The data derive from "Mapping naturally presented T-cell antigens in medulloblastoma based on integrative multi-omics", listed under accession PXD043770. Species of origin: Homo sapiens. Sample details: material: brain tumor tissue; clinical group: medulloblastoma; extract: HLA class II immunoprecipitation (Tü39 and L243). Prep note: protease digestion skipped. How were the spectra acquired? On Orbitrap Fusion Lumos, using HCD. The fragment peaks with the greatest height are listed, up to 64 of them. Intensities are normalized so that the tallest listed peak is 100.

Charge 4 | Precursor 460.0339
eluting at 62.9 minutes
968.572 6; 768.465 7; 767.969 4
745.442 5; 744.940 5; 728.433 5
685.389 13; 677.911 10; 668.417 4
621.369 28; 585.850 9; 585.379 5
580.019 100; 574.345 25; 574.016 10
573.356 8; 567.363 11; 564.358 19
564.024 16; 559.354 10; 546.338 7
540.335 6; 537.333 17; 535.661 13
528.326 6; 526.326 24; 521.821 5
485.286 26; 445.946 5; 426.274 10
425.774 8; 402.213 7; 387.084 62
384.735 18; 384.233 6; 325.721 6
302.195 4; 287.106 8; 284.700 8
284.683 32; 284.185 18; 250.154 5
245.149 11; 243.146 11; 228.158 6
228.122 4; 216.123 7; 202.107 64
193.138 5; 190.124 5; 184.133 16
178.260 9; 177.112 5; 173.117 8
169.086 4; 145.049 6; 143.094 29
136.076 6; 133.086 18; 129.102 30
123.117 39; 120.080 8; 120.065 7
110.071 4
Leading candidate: VQRVLAQLLRREAALT 99%
Modifications: none
Elemental formula: C80H145N27O22
Theoretical neutral mass: 1836.1057 Da
Protein: Complement component C1q receptor (CD93, Q9NPY3)
Position in protein: 72-87
Protein's organism: Homo sapiens
Neutral mass: 1836.106 Da
Peak annotations: 120.065 = y_1; 384.233 = b_3; 521.821 = y_9^2+; 535.661 = b_14^3+; 537.333 = y_14^3+; 573.356 = b_15^3+; 580.019 = y_15^3+; 585.850 = y_10^2+; 621.369 = y_11^2+; 677.911 = y_12^2+